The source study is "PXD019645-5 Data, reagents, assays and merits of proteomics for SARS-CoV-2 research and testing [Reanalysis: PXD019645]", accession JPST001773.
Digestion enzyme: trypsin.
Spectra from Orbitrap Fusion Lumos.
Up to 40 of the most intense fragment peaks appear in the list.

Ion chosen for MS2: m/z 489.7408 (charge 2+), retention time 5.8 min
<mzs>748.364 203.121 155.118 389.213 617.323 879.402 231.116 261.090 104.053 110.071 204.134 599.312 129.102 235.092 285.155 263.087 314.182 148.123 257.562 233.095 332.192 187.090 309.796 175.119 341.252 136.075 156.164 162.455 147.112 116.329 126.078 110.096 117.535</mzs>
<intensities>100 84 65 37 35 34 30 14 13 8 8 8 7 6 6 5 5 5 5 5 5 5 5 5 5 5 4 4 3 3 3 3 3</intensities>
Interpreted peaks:
- y1, 147.112
- y2, 204.134
- y3, 332.192
- y4, 389.213
- y6, 617.323
- y7, 748.364
- y8, 879.402
- b2, 231.116
- y1-H2O, 129.102
- y3-H2O, 314.182
- y6-H2O, 599.312
- a2, 203.121
- int. ME-CO, 233.095
- int. MM-CO, 235.092
- int. ME, 261.090
- int. MM, 263.087
- int. VGQ, 285.155
- imm M, 104.053
Match: VMMEVGQGK (confidence 99%)
Monoisotopic mass: 977.4674 Da
Error: -0.4 ppm
Share of listed intensity explained: 76%
Backbone bonds with an ion: 7 of 8